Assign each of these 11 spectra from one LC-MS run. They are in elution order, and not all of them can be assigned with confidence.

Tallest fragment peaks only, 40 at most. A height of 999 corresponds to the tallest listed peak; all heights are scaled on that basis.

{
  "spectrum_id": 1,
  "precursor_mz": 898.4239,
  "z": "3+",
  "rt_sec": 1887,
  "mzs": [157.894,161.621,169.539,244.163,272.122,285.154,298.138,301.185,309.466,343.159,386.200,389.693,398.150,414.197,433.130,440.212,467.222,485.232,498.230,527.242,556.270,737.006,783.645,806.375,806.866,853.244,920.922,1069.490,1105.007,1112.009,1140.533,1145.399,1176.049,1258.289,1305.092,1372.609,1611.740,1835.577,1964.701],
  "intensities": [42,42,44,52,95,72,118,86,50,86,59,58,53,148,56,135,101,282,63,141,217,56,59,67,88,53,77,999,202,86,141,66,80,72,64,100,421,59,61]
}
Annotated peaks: 244.16 = y2; 272.12 = b3; 285.15 = int AAAA; 298.14 = int PAE; 343.16 = b4; 386.20 = a5; 414.20 = b5; 467.22 = b6-H2O; 485.23 = b6; 527.24 = int PAESAA; 556.27 = b7; 806.38 = y15^2; 920.92 = y18^2; 1069.49 = y21^2; 1105.01 = y22^2; 1140.53 = y23^2; 1176.05 = y24^2; 1372.61 = y12; 1611.74 = y15
First choice: AAEAAAAPAESAAPAAGEEPSK[+57.0215]EEGEPK - speculative, 5% or AAEAAAAPAESAAPAAGEEPSKEE[+57.0215]GEPK - speculative, 5% or AAEAAAAPAESAAPAAGEEPSKEEGE[+57.0215]PK - speculative, 5% or AAEAAAAPAESAAPAAGEEPSKE[+57.0215]EGEPK - speculative, 5% or another sequence or form - fair, 80%
Precursor neutral mass: 2692.250 Da

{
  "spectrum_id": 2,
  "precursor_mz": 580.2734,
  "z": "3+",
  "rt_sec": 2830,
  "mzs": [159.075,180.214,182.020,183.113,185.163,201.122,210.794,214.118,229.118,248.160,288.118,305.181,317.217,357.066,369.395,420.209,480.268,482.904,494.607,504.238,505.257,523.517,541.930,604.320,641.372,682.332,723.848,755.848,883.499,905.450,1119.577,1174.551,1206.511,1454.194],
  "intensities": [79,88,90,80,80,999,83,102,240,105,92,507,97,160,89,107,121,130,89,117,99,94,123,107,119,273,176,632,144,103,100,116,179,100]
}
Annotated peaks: 201.12 = a2; 229.12 = b2; 248.16 = y2; 420.21 = y3; 504.24 = y12^3; 541.93 = y13^3; 682.33 = y11^2; 723.85 = y12-CH4SO^2; 755.85 = y12^2; 905.45 = y7; 1119.58 = y9; 1206.51 = b10
First choice: DIM[+15.9949]EDTIEDKLD[+57.0215]TK - tentative, 45% or DIM[+15.9949]EDTIEDKLDTK[+57.0215] - speculative, 10% or DIM[+15.9949]EDTIEDK[+57.0215]LDTK - speculative, 5% or DIM[+15.9949]EDTIED[+57.0215]KLDTK - speculative, 5% or another sequence or form - speculative, 35%
Precursor neutral mass: 1737.798 Da

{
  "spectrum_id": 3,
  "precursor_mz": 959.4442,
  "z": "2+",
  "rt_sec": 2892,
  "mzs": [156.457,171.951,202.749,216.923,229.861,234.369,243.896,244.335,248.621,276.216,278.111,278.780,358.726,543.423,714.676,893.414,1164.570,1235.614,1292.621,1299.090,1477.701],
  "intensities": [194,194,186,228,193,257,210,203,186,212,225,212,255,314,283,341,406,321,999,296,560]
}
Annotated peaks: 278.11 = b3; 893.41 = y9; 1164.57 = y12; 1292.62 = y14; 1477.70 = y16
First choice: GYGYGQGAGTLSTDKGESLG - good, 90%
Mods: none
Elemental formula: C81H124N22O32
Calculated monoisotopic mass: 1916.8752 Da
Share of listed intensity explained: 40%
Backbone bonds with an ion: 5 of 19
Taxon: Homo sapiens
Precursor neutral mass: 1916.874 Da

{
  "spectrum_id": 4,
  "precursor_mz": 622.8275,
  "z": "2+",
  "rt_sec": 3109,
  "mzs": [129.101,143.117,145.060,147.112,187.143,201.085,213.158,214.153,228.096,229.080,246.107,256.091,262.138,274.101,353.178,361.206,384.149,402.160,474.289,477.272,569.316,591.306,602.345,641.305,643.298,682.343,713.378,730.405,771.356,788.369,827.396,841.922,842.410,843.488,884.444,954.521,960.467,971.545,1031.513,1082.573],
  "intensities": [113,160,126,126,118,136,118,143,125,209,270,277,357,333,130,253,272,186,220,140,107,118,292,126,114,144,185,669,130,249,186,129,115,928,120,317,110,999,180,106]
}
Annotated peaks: 129.10 = y1-H2O; 145.06 = a1; 147.11 = y1; 213.16 = int IV; 246.11 = a2; 256.09 = b2-H2O; 262.14 = y2; 274.10 = b2; 361.21 = y3; 384.15 = b3-H2O; 402.16 = b3; 474.29 = y4; 477.27 = y8-H2O^2; 602.35 = y5; 643.30 = b5; 713.38 = y6-NH3; 730.41 = y6; 771.36 = b6; 843.49 = y7; 884.44 = b7; 954.52 = y8-NH3; 971.55 = y8
First choice: [+57.0215]-DTQLQQIVDK - fair, 70% or another sequence or form - speculative, 30%
Precursor neutral mass: 1243.640 Da

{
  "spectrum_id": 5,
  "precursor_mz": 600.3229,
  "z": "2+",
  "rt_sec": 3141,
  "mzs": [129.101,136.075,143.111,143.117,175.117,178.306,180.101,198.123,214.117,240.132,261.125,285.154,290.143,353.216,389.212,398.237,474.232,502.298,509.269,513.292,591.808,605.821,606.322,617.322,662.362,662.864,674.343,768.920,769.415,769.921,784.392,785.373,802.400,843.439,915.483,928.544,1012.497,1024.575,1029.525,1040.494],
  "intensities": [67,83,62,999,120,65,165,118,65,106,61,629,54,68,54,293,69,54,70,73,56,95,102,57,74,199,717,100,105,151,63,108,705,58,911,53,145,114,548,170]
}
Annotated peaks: 143.12 = a1; 175.12 = y1; 285.15 = b2; 290.14 = y2; 389.21 = y3; 398.24 = b3; 502.30 = y4; 509.27 = b4-NH3; 591.81 = p-NH3^2; 617.32 = y5; 674.34 = y6; 784.39 = y7-H2O; 785.37 = y7-NH3; 802.40 = y7; 915.48 = y8; 1012.50 = y9-NH3; 1029.53 = y9
First choice: [+57.0215]-INLQGDIVDR - good, 85% or another sequence or form - speculative, 15%
Mods: carbamidomethylation on the N-terminus
Elemental formula: C50H86N16O18
Calculated monoisotopic mass: 1198.6306 Da
Share of listed intensity explained: 72%
Backbone bonds with an ion: 9 of 9
Taxon: Homo sapiens
Precursor neutral mass: 1198.631 Da

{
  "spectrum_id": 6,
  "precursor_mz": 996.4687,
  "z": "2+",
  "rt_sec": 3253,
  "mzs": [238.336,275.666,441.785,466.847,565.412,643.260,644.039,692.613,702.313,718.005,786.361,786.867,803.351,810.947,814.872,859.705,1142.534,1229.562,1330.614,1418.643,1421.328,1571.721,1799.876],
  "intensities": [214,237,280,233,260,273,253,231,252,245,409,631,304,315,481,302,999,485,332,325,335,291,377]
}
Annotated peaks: 702.31 = y7; 786.36 = y16^2; 786.87 = y16^2+i; 803.35 = y8; 814.87 = y17^2; 1142.53 = y11; 1229.56 = y12; 1330.61 = y13; 1571.72 = y16
First choice: SYLGPGSTSPLETSGNPN[+0.9840]GR - fair, 70% or SYLGPGSTSPLETSGN[+0.9840]PNGR - speculative, 15% or another sequence or form - speculative, 15%
Taxon: Homo sapiens
Precursor neutral mass: 1990.923 Da

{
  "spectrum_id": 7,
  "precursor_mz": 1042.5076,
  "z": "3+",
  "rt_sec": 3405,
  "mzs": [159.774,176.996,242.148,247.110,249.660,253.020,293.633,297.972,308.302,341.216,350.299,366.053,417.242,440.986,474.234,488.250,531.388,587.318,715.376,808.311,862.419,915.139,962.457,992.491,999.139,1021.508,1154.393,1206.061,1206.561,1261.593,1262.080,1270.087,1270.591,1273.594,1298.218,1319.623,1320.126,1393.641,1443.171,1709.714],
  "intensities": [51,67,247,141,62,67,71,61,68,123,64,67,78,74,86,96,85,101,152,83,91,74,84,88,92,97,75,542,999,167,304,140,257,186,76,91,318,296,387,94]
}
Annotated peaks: 242.15 = b2; 341.22 = b3; 474.23 = int QVM[+15.9949]V; 488.25 = b4; 587.32 = b5; 715.38 = b6; 862.42 = y9; 1206.06 = y23^2; 1206.56 = y23^2+i; 1270.09 = y24^2; 1270.59 = y24^2+i; 1273.59 = y13; 1319.62 = y25^2
First choice: IQVM[+15.9949]VQPSEDIVRPEN[+0.9840]GPEQPQAGSSTSK - fair, 80% or another sequence or form - speculative, 20%
Precursor neutral mass: 3124.501 Da

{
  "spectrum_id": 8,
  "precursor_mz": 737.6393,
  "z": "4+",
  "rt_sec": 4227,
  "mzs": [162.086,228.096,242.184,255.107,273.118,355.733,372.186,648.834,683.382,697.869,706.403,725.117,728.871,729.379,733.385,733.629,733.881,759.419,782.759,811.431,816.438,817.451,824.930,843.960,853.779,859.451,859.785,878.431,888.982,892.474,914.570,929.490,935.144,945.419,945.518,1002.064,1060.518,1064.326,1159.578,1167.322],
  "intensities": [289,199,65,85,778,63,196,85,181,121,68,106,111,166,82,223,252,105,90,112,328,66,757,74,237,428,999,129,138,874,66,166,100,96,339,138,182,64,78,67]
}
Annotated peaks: 242.18 = int LK; 255.11 = b2-H2O; 273.12 = b2; 372.19 = b3; 648.83 = y11^2; 733.39 = p-NH3^4; 782.76 = y21^3; 816.44 = y22^3; 824.93 = y15^2; 859.45 = y23^3; 859.79 = y23^3+i; 888.98 = y16^2; 892.47 = y24^3; 945.42 = b8; 945.52 = y17^2; 1002.06 = y18^2; 1060.52 = y9; 1159.58 = y10
First choice: [+57.0215]-SQVETDDLILKPGVVHVIDVDRGEEK - speculative, 35% or another sequence or form - fair, 65%
Precursor neutral mass: 2946.528 Da

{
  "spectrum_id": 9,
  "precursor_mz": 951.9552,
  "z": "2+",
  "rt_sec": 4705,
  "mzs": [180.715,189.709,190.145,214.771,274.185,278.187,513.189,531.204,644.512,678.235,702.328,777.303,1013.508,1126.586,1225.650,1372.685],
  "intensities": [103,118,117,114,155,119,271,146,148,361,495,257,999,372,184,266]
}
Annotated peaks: 513.19 = b5-H2O; 531.20 = b5; 678.24 = b6; 702.33 = y6; 777.30 = b7; 1013.51 = y9; 1126.59 = y10; 1225.65 = y11; 1372.69 = y12
First choice: [+57.0215]-DGDSVM[+15.9949]VLPTIPEEEAK - speculative, 35% or another sequence or form - fair, 65%
Precursor neutral mass: 1901.896 Da

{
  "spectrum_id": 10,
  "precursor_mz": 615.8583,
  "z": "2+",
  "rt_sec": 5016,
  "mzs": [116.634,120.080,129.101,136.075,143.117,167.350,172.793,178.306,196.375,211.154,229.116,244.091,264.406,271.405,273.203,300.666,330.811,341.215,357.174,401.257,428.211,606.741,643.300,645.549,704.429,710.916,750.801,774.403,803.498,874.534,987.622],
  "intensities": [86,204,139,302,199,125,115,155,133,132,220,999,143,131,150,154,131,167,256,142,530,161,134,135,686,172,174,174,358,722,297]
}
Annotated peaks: 120.08 = F immonium; 129.10 = y1-H2O; 229.12 = int DI; 244.09 = b2; 357.17 = b3; 428.21 = b4; 704.43 = y6; 803.50 = y7; 874.53 = y8; 987.62 = y9
First choice: [+57.0215]-ADIAVPLVFTK - speculative, 35% or another sequence or form - fair, 65%
Precursor neutral mass: 1229.702 Da

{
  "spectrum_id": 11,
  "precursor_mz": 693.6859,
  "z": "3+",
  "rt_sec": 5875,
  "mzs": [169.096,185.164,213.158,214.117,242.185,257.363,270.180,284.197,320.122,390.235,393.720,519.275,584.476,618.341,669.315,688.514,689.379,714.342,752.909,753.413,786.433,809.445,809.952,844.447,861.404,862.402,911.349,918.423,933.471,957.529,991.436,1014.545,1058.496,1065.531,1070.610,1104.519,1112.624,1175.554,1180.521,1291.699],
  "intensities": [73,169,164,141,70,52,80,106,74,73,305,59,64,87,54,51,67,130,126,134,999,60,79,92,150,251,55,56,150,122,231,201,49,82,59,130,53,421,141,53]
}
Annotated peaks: 169.10 = int PA; 242.19 = a2; 270.18 = b2; 320.12 = int GFD; 390.24 = y4; 393.72 = y8^2; 519.28 = y5; 618.34 = y6; 689.38 = y7; 714.34 = b6; 786.43 = y8; 861.40 = b7; 918.42 = b8; 1014.55 = y10; 1180.52 = b10
First choice: [+57.0215]-LVSQDNFGFDLPAVEAATK - fair, 70% or another sequence or form - speculative, 30%
Precursor neutral mass: 2078.036 Da

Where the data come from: Sample source (organism): Homo sapiens. The proteins were cleaved with trypsin. Tandem mass spectra were obtained on Orbitrap Fusion Lumos by means of HCD fragmentation.